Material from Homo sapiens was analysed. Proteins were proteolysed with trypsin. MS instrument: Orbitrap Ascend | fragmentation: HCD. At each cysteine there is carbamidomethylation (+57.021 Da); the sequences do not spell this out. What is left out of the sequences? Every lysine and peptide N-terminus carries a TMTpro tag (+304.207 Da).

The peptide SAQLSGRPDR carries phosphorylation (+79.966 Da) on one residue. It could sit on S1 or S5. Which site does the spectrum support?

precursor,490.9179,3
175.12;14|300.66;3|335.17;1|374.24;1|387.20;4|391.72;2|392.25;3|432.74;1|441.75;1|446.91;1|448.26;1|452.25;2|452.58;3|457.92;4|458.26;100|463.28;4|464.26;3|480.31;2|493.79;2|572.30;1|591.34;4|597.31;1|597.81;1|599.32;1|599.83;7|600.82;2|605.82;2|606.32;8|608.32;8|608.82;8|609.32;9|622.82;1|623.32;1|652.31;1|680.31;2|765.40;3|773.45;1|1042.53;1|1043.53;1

b1 at 392.25, b2 at 463.28 and b3 at 591.34 can be matched with the modification on S5, but not with it on S1. S5 carries the modification: SAQLS[Phospho]GRPDR.

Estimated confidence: firm, 99%
Peak annotations: {"175.12": "y1", "300.66": "y5^2+", "335.17": "y6-H3PO4^2+", "387.20": "y3", "391.72": "y7-H3PO4^2+", "392.25": "b1", "458.26": "precursor-H3PO4^3+", "463.28": "b2", "493.79": "b7-H3PO4^2+", "591.34": "b3", "599.83": "b9-H3PO4^2+", "773.45": "b5-H3PO4"}